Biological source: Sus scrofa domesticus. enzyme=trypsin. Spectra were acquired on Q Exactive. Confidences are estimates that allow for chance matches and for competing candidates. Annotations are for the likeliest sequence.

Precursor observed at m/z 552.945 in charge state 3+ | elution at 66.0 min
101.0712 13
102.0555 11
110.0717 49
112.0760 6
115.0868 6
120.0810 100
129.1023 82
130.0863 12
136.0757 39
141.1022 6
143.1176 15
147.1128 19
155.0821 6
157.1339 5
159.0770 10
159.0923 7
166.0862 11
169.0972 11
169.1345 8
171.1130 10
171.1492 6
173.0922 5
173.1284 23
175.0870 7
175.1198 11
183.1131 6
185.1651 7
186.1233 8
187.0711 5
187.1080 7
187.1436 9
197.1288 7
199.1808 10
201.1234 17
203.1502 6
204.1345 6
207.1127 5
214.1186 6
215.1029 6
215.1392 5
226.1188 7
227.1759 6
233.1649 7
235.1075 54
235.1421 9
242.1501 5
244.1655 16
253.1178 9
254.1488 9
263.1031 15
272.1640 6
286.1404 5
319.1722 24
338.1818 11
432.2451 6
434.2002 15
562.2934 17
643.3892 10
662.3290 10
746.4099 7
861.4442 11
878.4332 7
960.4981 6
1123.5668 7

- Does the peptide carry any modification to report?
  No, nothing to report.

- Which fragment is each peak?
  - 175.1198: y1
- 319.1722: y3
- 434.2002: y4
- 562.2934: y5
- 746.4099: y7
- 861.4442: y8
- 960.4981: y9
- 1123.5668: y10
- 263.1031: b2
- 235.1075: a2
- 286.1404: internal-VDA
- 120.0810: Imm-F
- 136.0757: Imm-Y

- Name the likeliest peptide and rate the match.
  DFATVYVDAIKDSGR
How sure: almost certain, 99%

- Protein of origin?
  Apolipoprotein A-I (APOA1, P18648), residues 36 to 50; the same sequence is also encoded elsewhere (other genes: 3).

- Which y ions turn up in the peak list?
  y1, y3, y4, y5, y7, y8, y9 and y10.

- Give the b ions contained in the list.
  b2.